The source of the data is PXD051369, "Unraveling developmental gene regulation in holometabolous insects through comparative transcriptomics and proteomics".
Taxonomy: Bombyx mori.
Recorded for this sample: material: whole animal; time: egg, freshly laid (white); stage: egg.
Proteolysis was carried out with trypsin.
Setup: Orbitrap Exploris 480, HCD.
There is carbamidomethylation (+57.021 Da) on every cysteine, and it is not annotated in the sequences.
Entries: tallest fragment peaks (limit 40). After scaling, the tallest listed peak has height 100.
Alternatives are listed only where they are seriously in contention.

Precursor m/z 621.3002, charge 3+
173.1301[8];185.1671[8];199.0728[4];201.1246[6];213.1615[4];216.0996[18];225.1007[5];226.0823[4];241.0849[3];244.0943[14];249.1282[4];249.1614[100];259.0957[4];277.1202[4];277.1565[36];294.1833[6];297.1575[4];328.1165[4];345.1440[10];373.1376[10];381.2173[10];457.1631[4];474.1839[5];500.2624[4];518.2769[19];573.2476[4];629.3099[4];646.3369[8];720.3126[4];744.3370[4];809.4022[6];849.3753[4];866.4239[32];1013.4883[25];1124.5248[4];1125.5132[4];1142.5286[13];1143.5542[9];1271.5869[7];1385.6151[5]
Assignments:
294.1833	y2 +FK
381.2173	y3 +S
518.2769	y4 +H
646.3369	y5 +Q
809.4022	y6 +Y
866.4239	y7 +G
1013.4883	y8 +F
1142.5286	y9 +E
1271.5869	y10 +E
1385.6151	y11 +N
277.1565	b2 +YL
500.2624	y4-18
629.3099	y5-17
1124.5248	y9-18
1125.5132	y9-17
249.1614	a2
173.1301	int VT-28
185.1671	int LV-28
201.1246	int VT
213.1615	int LV
216.0996	int TN
225.1007	int HS
226.0823	int NE-18
241.0849	int EE-18
244.0943	int NE
259.0957	int EE
277.1202	int EF
345.1440	int TNE
373.1376	int NEE
474.1839	int TNEE
Proposed peptide: YLVTNEEFGYQHSFK
Conf.: 99%
Mass error: +5.6 ppm | Share of listed intensity explained: 90% | Bond coverage: 11 of 14 | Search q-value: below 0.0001 | Precursor neutral mass: 1860.879 Da | Order not fixed by the main ion series: Y1-L2, V3-T4, F14-K15